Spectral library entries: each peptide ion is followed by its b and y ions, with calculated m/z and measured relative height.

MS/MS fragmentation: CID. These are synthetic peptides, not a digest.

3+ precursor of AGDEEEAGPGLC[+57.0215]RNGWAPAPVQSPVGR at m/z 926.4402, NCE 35
420.240 / 100 [y8++]
428.262 / 40 [y4]
502.178 / 10 [b5]
504.285 / 280 [y10++]
515.294 / 40 [y5]
539.804 / 130 [y11++]
631.221 / 30 [b6]
643.352 / 70 [y6]
702.258 / 80 [b7]
728.810 / 20 [b14++]
742.421 / 50 [y7]
757.320 / 30 [b15++]
759.279 / 60 [b8]
796.426 / 50 [y15++]
839.473 / 380 [y8]
850.360 / 300 [b16++]
876.442 / 330 [y16++]
885.879 / 899 [b17++]
910.510 / 60 [y9]
913.353 / 10 [b10]
932.984 / 20 [y17++]
961.494 / 100 [y18++]
969.924 / 200 [b19++]
1007.563 / 999 [y10]
1010.021 / 270 [y19++]
1026.438 / 50 [b11]
1038.531 / 490 [y20++]
1067.984 / 50 [b21++]
1074.050 / 210 [y21++]
1078.600 / 320 [y11]
1132.013 / 60 [b22++]
1138.571 / 110 [y22++]
1175.530 / 40 [b23++]
1186.468 / 20 [b12]
1203.093 / 60 [y23++]
1264.680 / 10 [y12]
1267.614 / 20 [y24++]
1273.590 / 20 [b25++]
1302.101 / 10 [b26++]
1321.701 / 20 [y13]
1456.612 / 20 [b14]
1699.713 / 50 [b16]
1770.750 / 150 [b17]
1938.840 / 10 [b19]

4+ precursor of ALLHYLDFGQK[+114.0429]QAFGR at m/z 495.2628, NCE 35
185.128 / 110 [b2]
190.108 / 10 [y3++]
225.627 / 20 [y4++]
232.140 / 60 [y2]
289.656 / 10 [y5++]
335.846 / 10 [y8+++]
356.213 / 100 [b6++]
379.209 / 230 [y3]
384.868 / 150 [y9+++]
410.725 / 80 [y6++]
413.727 / 230 [b7++]
423.211 / 50 [y10+++]
435.271 / 20 [b4]
450.246 / 280 [y4]
467.582 / 140 [b11+++]
474.754 / 50 [y7++]
487.261 / 100 [b8++]
503.265 / 200 [y8++]
510.268 / 130 [b12+++]
515.771 / 40 [b9++]
533.947 / 120 [b13+++]
560.946 / 50 [y13+++]
576.799 / 390 [y9++]
578.305 / 130 [y5]
579.801 / 100 [b10++]
582.970 / 10 [b14+++]
598.335 / 999 [b5]
634.313 / 190 [y10++]
636.336 / 180 [y15+++]
690.855 / 30 [y11++]
700.870 / 60 [b11++]
711.419 / 50 [b6]
764.899 / 50 [b12++]
772.386 / 70 [y12++]
800.418 / 60 [b13++]
820.442 / 10 [y6]
826.446 / 100 [b7]
973.514 / 20 [b8]

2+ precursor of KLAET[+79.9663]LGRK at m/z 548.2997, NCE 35
242.186 / 100 [b2]
303.214 / 130 [y2]
312.144 / 30 [b5++]
313.223 / 40 [b3]
327.670 / 20 [y5++]
360.235 / 160 [y3]
368.686 / 10 [b6++]
392.192 / 40 [y6++]
397.196 / 50 [b7++]
427.710 / 130 [y7++]
442.266 / 170 [b4]
473.319 / 310 [y4]
475.247 / 240 [b8++]
484.252 / 999 [y8++]
623.280 / 40 [b5]
654.333 / 140 [y5]
736.364 / 90 [b6]
783.376 / 40 [y6]
793.386 / 60 [b7]
854.413 / 160 [y7]
949.487 / 120 [b8]
967.497 / 150 [y8]

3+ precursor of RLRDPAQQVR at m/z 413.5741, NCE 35
175.119 / 60 [y1]
213.650 / 90 [b3++]
270.192 / 30 [b2]
271.164 / 999 [b4++]
274.187 / 20 [y2]
349.701 / 30 [y6++]
355.209 / 40 [b6++]
402.246 / 140 [y3]
407.214 / 100 [y7++]
419.238 / 10 [b7++]
426.294 / 10 [b3]
483.267 / 80 [b8++]
485.265 / 20 [y8++]
530.305 / 60 [y4]
532.802 / 100 [b9++]
541.320 / 60 [b4]
601.342 / 10 [y5]
698.394 / 410 [y6]

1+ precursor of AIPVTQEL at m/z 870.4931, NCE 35
482.297 / 20 [b5]
490.251 / 50 [y4]
610.356 / 70 [b6]
686.372 / 999 [y6]
739.398 / 210 [b7]

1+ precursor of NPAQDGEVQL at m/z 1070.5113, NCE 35
411.199 / 50 [b4]
526.226 / 140 [b5]
545.293 / 20 [y5]
583.247 / 20 [b6]
660.320 / 40 [y6]
712.290 / 340 [b7]
788.378 / 270 [y7]
811.358 / 999 [b8]
859.416 / 180 [y8]
939.417 / 689 [b9]
956.468 / 360 [y9]